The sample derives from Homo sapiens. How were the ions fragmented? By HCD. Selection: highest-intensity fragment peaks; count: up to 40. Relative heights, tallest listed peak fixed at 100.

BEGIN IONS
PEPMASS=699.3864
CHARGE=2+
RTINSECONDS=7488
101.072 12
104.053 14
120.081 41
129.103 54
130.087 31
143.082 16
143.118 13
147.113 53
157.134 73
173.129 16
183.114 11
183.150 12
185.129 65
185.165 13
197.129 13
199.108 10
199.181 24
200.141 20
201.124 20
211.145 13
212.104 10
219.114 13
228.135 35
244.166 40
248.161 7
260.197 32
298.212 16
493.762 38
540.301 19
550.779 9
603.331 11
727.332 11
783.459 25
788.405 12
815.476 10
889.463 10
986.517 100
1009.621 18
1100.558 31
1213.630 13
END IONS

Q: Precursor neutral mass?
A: It comes to 1396.758 Da, via (m/z − 1.00728) × 2.

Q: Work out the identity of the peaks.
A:
129.103 → y1-18
130.087 → y1-17
147.113 → y1
157.134 → a2
185.129 → b2
199.108 → int(PT)
200.141 → int(IN-28)
212.104 → int(NP)
228.135 → int(IN)
260.197 → y2
298.212 → b3
493.762 → y9^2
550.779 → y10^2
603.331 → y5
889.463 → y8
986.517 → y9
1100.558 → y10
1213.630 → y11

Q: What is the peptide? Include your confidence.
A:
- AIINPTNADIDLK [0.99]

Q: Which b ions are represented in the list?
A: b2 and b3.